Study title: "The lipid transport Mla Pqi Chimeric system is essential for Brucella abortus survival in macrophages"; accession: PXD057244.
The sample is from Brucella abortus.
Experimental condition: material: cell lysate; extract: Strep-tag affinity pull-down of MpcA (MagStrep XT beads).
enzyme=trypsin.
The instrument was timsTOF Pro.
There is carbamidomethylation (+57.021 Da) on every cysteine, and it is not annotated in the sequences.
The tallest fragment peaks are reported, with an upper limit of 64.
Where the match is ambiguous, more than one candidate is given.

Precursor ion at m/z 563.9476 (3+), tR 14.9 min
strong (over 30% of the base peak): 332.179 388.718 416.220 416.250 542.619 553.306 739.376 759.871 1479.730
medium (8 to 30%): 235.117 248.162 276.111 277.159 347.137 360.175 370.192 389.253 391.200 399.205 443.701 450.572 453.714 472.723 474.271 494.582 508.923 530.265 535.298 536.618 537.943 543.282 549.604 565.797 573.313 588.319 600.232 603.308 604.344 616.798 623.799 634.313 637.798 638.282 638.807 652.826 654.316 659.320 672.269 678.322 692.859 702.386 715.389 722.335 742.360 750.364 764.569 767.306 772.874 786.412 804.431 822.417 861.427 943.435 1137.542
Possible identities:
1. TADKFIAGM(ox)ADHPATK, probability 0.90
Elemental formula: C73H116N20O24S | Calculated monoisotopic mass: 1688.8192 Da | Precursor mass error: +1.0 ppm | Backbone bonds with an ion: 8 of 15 | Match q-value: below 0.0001 | From protein: UPF0173 metal-dependent hydrolase BruAb2_0628 (BruAb2_0628, Q577Z5) | Residues: 208-223 | Neutral mass: 1688.821 Da | Stretches of unproven order: A2-K4, F5-A7, A10-D11, P13-A14, T15-K16
Peak identities:
| m/z | ion |
|---|---|
| 542.619 | prec-CH4SO^3 |
| 416.250 | y4 |
| 553.306 | y5 |
| 416.220 | b4 |
| 739.376 | y7 |
| 1479.730 | b15-CH4SO |
| 943.435 | y9 |
| 389.253 | int(KFI) |
| 530.265 | y15^3 |
| 804.431 | b8 |
| 1137.542 | b11 |
| 370.192 | y7^2 |
| 535.298 | y5-H2O |
| 786.412 | b8-H2O |
| 277.159 | y5^2 |
| 248.162 | y2 |
| 637.798 | b12^2 |
| 692.859 | y13-H2O^2 |
| 391.200 | int(DKF) |
| 822.417 | y8-CH4SO |
| 443.701 | y8^2 |
| 750.364 | y14-H2O^2 |